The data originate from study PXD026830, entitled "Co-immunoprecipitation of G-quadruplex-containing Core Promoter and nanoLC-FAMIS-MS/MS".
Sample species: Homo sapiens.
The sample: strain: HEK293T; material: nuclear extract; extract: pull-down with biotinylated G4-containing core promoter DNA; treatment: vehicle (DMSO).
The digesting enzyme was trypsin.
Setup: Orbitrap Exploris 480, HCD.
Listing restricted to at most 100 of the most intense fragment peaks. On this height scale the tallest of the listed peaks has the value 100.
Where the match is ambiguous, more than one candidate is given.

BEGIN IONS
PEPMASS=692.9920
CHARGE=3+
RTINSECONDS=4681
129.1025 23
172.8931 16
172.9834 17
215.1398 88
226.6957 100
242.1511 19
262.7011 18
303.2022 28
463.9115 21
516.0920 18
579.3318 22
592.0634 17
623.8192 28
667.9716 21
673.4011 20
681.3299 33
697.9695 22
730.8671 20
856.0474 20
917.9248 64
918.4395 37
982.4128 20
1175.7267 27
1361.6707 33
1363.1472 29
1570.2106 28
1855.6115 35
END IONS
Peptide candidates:
* LEGDSDVDSELEDRVDGVK, probability 0.90
PTMs: none
Molecular formula: C84H137N23O38
Monoisotopic mass: 2075.9495 Da
Precursor mass error: +2.3 ppm
Explained intensity: 41%
Protein match: Unconventional myosin-XVIIIa (MYO18A, Q92614)
Annotated peaks:
y1-H2O 129.10
a2 215.14
y3 303.20
y11++ 623.82
y6 673.40
y12++ 681.33
y13++ 730.87
y17++ 917.92
y12 1361.67